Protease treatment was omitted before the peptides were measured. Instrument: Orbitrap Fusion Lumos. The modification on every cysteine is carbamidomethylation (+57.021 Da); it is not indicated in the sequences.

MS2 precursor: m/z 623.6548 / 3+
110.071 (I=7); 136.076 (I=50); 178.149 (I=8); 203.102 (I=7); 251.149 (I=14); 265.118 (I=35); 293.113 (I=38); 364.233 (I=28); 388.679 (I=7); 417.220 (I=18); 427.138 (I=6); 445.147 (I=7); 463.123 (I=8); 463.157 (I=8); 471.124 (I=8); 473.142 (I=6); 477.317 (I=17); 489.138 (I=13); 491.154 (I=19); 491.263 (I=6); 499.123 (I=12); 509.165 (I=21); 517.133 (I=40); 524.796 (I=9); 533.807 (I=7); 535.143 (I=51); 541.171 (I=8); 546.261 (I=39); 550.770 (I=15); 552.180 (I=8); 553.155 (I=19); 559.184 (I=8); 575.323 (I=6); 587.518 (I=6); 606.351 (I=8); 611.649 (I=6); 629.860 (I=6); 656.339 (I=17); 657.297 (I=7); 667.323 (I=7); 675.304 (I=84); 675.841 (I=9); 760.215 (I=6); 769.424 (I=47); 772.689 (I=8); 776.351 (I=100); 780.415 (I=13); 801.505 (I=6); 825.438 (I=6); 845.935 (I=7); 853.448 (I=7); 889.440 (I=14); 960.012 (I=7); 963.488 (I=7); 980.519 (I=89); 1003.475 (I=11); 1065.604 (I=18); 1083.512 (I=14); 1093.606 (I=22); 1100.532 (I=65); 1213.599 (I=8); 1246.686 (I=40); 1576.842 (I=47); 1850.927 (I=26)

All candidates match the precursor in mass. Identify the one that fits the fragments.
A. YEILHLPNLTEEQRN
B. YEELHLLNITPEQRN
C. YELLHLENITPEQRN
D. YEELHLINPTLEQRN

Option: A; peptide: YEILHLPNLTEEQRN.

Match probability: 99%
Identified fragments: 110.07 is immonium H, 136.08 is immonium Y, 251.15 is internal LH, 265.12 is a2, 293.11 is b2, 364.23 is internal ILH, 388.68 is y6^2, 417.22 is y3, 477.32 is internal ILHL, 546.26 is y4, 550.77 is y9^2, 656.34 is b5, 657.30 is y5-18, 667.32 is y11-17^2, 675.30 is y5, 675.84 is y11^2, 769.42 is b6, 776.35 is y6, 780.42 is y13-17^2, 853.45 is y14^2, 889.44 is y7, 963.49 is b8-17, 980.52 is b8, 1003.48 is y8, 1065.60 is a9, 1083.51 is y9-17, 1093.61 is b9, 1100.53 is y9, 1576.84 is y13